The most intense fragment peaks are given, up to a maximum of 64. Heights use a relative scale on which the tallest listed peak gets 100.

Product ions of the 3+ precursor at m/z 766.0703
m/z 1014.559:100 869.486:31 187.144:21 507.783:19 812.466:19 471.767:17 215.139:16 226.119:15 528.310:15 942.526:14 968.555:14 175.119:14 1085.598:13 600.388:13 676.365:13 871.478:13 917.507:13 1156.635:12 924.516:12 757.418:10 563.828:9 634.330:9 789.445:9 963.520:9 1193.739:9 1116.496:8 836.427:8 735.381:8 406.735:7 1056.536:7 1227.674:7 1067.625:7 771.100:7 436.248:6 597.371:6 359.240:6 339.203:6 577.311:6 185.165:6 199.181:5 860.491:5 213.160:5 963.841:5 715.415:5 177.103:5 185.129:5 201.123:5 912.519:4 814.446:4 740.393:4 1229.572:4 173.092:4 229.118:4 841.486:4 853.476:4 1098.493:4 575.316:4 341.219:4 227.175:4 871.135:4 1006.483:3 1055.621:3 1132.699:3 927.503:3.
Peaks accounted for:
  175.12 y1
  359.24 y3
  406.74 y8++
  600.39 y6
  715.42 y7
  812.47 y8
  869.49 y9
  912.52 y19-NH3++
  968.56 y10
  1067.63 y11
  1098.49 b12-H2O
  1116.50 b12
  1229.57 b13
Proposed peptide: ADGPDGLGFNTAIVVGPDGALLAR
Probability: 0.90
Modifications: none; Mass error: +1.4 ppm; Intensity explained: 21%; Taxon: Frankia alni; Order not fixed by the main ion series: A1-A12, G19-L21, L22-A23

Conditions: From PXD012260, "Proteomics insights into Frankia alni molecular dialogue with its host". Source species: Frankia alni ACN14a. The sample: strain: ACN14a. Peptides were generated by digestion with trypsin. Measured on Q Exactive.